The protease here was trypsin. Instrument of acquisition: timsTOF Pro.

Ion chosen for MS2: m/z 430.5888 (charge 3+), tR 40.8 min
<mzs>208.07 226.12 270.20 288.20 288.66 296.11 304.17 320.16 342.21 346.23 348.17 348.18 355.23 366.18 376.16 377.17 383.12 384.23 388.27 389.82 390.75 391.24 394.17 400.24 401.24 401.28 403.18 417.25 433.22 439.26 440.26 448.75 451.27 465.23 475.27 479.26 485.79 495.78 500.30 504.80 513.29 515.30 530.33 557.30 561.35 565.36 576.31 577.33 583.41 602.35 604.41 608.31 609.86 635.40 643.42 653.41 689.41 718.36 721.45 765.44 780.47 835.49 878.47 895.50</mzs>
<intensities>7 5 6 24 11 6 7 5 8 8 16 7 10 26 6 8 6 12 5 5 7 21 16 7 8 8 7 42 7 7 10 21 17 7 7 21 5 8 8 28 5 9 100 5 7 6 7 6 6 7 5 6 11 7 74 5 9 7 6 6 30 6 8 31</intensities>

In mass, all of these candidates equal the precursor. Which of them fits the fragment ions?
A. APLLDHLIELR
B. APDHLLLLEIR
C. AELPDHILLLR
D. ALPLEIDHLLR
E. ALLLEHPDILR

A: APLLDHLIELR.

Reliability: very strong
Annotation:
* 288.20 = y2
* 417.25 = y3
* 530.33 = y4
* 643.42 = y5
* 780.47 = y6
* 390.75 = y6^2
* 895.50 = y7
* 504.80 = y8^2
* 561.35 = y9^2
* 609.86 = y10^2
* 270.20 = y2-H2O
* 878.47 = y7-NH3
* 495.78 = y8-H2O^2
* 342.21 = int(LLD)
* 366.18 = int(LDH)
* 439.26 = int(PLLD)
* 689.41 = int(PLLDHL)